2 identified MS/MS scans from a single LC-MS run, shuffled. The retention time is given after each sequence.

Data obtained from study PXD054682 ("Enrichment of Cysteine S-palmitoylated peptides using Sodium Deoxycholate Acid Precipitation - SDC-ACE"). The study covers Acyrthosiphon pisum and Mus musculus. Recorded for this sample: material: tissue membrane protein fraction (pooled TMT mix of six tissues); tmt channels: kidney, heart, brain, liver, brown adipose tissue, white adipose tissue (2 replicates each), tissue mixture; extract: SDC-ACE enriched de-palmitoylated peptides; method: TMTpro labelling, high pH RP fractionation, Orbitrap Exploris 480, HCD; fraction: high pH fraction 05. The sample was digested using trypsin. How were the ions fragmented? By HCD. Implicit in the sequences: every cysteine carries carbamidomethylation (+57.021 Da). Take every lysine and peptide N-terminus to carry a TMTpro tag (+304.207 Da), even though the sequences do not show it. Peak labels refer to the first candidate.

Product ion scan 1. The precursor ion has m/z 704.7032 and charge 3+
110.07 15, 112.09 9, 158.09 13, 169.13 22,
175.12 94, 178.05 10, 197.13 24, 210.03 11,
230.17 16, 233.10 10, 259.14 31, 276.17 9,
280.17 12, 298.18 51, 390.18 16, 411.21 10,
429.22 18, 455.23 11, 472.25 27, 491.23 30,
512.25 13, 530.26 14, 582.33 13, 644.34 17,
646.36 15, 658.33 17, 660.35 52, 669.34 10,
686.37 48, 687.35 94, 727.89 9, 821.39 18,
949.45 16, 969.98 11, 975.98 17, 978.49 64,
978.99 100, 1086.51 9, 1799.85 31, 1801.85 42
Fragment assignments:
  175.12 y1+ +R
  472.25 y4+ +PAE
  658.33 y5+ +W
  821.39 y6+ +Y
  949.45 y7+ +Q
  1086.51 y8+ +H
  582.33 b4++
  646.36 b5++ +Q
  727.89 b6++ +Y
  158.09 y1-NH3+
  455.23 y4-NH3+
  110.07 H immonium
  112.09 R-NH3 immonium
Top hit: EKCHQYWPAER [almost certain]
Recorded at 48.5 min

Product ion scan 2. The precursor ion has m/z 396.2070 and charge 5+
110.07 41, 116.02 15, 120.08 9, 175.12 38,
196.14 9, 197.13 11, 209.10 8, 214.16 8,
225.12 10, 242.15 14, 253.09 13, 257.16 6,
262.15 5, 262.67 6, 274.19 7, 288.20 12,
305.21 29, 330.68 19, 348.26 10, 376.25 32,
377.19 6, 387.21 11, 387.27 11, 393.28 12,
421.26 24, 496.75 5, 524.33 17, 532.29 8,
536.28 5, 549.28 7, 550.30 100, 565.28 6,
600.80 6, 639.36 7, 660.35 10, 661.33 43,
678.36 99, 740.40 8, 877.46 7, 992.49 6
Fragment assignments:
  175.12 y1+ +R
  288.20 y2+ +I
  387.27 y3+ +V
  524.33 y4+ +H
  262.67 y4++
  639.36 y5+ +D
  740.40 y6+ +T
  877.46 y7+ +H
  992.49 y8+ +D
  496.75 y8++
  565.28 y9++ +H
  377.19 y9+++
  600.80 y10++ +A
  376.25 b1+ +A
  536.28 b2+ +C
  348.26 a1+
  110.07 H immonium
  305.21 cleaved tag
Top hit: ACQIAHDHTDHVIR [almost certain]
Recorded at 38.3 min